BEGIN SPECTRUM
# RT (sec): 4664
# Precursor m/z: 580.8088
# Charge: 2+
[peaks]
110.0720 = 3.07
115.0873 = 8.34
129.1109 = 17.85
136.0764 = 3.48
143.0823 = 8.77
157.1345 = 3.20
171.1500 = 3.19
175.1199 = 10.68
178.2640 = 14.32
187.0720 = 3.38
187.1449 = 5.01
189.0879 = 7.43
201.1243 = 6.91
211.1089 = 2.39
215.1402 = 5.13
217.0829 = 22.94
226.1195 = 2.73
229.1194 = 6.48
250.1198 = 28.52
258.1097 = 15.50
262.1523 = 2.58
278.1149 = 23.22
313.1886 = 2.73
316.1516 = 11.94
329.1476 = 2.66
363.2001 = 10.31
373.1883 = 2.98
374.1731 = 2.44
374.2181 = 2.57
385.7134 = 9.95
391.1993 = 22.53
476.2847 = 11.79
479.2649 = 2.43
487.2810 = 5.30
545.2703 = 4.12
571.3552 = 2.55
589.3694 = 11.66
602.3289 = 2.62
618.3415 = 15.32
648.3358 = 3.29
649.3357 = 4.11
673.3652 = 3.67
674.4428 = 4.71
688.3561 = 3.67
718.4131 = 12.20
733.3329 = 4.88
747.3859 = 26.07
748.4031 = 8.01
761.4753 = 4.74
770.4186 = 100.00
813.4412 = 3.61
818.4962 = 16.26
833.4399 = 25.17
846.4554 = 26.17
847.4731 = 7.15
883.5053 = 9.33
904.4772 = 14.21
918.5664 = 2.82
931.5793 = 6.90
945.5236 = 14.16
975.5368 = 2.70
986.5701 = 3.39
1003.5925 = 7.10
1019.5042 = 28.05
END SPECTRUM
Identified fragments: [(175.1199, "y1"), (374.2181, "y4"), (602.3289, "y6"), (673.3652, "y7"), (770.4186, "y8"), (385.7134, "y8(2+)"), (883.5053, "y9"), (278.1149, "b2"), (391.1993, "b3"), (373.1883, "b3-18"), (374.1731, "b3-17"), (250.1198, "a2"), (136.0764, "imm Y")]
Assignment: NYIPAVEAGAR
Confidence: very strong, 99%
PTMs: none | Molecular formula: C51H81N15O16 | Monoisotopic mass: 1159.5986 Da | Precursor error: +3.9 ppm | Share of listed intensity explained: 33% | Protein match: Elongation factor G (fusA1, Q2KBB2) | Species: Rhizobium etli | Precursor neutral mass: 1159.603 Da
Further peaks fit a co-eluting peptide: AADADELLTSR, charge 2, m/z 581.29; its peaks: b2 143.0823, b3 258.1097, y2 262.1523, b4 329.1476, y3 363.2001, y4 476.2847, y5 589.3694, y6 718.4131, y7 833.4399, y8 904.4772, y9 1019.5042

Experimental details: Origin (species): Rhizobium etli CFN 42. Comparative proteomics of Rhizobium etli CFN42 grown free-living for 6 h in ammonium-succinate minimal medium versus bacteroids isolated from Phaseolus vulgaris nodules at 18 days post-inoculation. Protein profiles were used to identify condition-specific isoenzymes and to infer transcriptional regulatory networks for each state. Conditions of this sample: strain: CFN42; material: bacteroids from root nodules; setting: symbiosis with Phaseolus vulgaris; time: 18 days post-inoculation. Proteins were subjected to digestion with trypsin. The instrument was LTQ, and the fragmentation method was HCD.